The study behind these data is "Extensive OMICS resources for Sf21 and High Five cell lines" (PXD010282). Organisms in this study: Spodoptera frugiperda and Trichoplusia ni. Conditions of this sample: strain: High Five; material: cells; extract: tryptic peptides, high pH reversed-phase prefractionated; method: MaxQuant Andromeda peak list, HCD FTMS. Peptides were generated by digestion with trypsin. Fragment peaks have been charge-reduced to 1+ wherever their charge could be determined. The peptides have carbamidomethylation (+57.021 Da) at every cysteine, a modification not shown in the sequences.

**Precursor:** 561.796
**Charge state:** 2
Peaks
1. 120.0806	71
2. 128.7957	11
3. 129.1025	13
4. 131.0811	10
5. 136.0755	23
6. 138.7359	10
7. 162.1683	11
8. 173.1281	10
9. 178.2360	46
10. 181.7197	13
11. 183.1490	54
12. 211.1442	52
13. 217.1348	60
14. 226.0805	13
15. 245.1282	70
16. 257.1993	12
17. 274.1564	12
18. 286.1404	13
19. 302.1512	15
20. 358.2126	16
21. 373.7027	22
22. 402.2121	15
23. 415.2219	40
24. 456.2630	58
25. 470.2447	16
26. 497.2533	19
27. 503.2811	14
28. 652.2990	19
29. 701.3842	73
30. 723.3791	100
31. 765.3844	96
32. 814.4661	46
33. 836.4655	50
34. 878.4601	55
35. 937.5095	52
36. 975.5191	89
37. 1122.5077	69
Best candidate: FPILQETM[Oxidation]K
Probability correct: 99%
PTMs: oxidation on M8 | Bonds covered: 4 of 8 | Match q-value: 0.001 | Protein match: Coiled-coil domain-containing protein AGAP005037 isoform X1 (LOC113504335, A0A7E5WNY7) | Residues: 1299-1307 | Residues whose order the peaks leave open: Q5-K9
Peaks accounted for: 652.30: y5 | 765.38: y6 | 878.46: y7 | 975.52: y8 | 245.13: b2 | 358.21: b3 | 129.10: y1-H2O | 701.38: y6-CH4SO | 814.47: y7-CH4SO | 217.13: a2 | 120.08: immonium F